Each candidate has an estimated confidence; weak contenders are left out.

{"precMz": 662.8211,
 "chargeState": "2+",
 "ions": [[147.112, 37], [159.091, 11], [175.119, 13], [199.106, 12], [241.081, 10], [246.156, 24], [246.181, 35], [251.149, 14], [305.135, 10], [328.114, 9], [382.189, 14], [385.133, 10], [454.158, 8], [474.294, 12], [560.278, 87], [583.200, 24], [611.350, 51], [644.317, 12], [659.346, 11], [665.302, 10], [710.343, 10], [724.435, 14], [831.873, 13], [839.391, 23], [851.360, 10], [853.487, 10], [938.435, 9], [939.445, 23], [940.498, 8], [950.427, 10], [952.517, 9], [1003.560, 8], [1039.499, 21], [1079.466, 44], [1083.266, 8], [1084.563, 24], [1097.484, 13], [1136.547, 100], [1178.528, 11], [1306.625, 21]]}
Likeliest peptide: (pyro)-QESGSEIHVEVK (0.99)
PTMs: cyclisation to pyroglutamate on the N-terminus
Molecular formula: C56H89N15O22
Calculated mass: 1323.6307 Da
Error: -2.3 ppm
Neutral mass: 1323.628 Da
Fragment ions: 147.112 (y1); 246.181 (y2); 474.294 (y4); 611.350 (y5); 724.435 (y6); 853.487 (y7); 940.498 (y8); 1084.563 (y10); 241.081 (b2); 328.114 (b3); 385.133 (b4); 851.360 (b8); 950.427 (b9); 1079.466 (b10); 1178.528 (b11); 454.158 (b5-H2O); 583.200 (b6-H2O); 251.149 (int. IH)

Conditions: Sample: Homo sapiens. Conditions of this sample: strain: HCT116; material: cells; treatment: doxorubicin and biotin; dose: doxorubicin 1 µM; biotin 50 µM; time: 24 h; medium: McCoy's 5A with dialyzed FBS; extract: streptavidin enrichment of biotinylated proteins. Cleavage enzyme: trypsin. These spectra were measured on Q Exactive. Processing: isotope clusters collapsed and converted to charge 1; other peaks left as measured.